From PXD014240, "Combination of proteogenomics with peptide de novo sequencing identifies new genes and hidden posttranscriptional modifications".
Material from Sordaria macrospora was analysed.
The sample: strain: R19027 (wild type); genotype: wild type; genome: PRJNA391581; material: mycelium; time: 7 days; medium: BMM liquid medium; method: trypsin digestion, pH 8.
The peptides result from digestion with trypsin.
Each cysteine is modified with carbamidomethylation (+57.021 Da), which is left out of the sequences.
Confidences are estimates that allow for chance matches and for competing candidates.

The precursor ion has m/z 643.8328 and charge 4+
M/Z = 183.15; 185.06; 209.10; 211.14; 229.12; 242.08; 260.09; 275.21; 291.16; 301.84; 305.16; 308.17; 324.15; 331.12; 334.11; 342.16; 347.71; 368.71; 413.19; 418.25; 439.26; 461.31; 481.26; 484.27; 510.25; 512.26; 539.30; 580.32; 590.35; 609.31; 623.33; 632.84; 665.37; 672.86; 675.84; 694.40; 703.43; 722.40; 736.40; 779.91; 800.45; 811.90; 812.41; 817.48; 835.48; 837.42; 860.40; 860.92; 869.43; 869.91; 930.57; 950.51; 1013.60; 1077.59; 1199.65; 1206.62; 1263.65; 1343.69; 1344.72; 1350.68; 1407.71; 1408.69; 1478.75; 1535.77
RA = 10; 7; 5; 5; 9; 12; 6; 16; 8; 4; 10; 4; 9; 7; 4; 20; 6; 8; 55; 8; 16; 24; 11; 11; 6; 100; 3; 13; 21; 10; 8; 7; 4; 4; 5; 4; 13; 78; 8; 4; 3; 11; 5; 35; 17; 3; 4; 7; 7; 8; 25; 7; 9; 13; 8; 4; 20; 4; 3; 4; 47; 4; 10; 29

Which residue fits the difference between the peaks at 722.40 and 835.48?
That is a gap of 113.08, so it matches leucine or isoleucine (L/I) (residue mass 113.08).

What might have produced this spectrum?
1) GFHAVPLLDSGAGSGEM[Oxidation]LNLESVKK (confidence 0.99)

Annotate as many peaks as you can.
275.21: y2, 461.31: y4, 590.35: y5, 703.43: y6, 817.48: y7, 930.57: y8, 1077.59: y9, 539.30: y9(2+), 1206.62: y10, 1263.65: y11, 1350.68: y12, 675.84: y12(2+), 1407.71: y13, 1478.75: y14, 1535.77: y15, 811.90: y16(2+), 869.43: y17(2+), 342.16: b3, 413.19: b4, 512.26: b5, 609.31: b6, 305.16: b6(2+), 722.40: b7, 835.48: b8, 418.25: b8(2+), 950.51: b9, 800.45: y7-NH3, 1013.60: y9-CH4SO, 623.33: y11-H2O(2+), 779.91: y16-CH4SO(2+), 837.42: y17-CH4SO(2+), 860.40: y17-H2O(2+), 860.92: y17-NH3(2+), 324.15: b3-H2O, 484.27: a5, 694.40: a7, 209.10: internal HA, 211.14: internal PL, 229.12: internal LD, 242.08: internal DSG-H2O, 260.09: internal DSG, 308.17: internal HAV, 331.12: internal DSGA, 334.11: internal GEM[Oxidation]

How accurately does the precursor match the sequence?
theoretical_mz=643.8323; error=+0.7 ppm.

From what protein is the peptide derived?
Uncharacterized protein (SMACR_02229, A0A8S8ZSZ6), residues 355 to 379.

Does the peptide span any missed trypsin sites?
Uncut after K24; total 1.

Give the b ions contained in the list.
b3, b4, b5, b6, b7, b8 and b9.